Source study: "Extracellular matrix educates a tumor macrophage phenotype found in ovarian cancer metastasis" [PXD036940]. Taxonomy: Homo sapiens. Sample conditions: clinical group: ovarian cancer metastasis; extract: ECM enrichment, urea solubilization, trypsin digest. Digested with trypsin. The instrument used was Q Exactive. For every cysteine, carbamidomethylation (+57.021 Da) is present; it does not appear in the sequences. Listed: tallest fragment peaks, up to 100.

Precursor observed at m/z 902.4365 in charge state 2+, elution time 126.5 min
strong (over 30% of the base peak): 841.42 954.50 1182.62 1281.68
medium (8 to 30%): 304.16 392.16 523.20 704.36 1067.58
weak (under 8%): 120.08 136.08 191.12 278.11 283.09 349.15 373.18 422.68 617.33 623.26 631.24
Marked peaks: y2 (304.16), y5 (617.33), y6 (704.36), y7 (841.42), y8 (954.50), y9 (1067.58), y10 (1182.62), y11 (1281.68), b2 (278.11), b3 (392.16), b4 (523.20), Imm-Y (136.08)
Peptide call: (+43.01)-AYNMVDIIHSVVDER
Match probability: 70%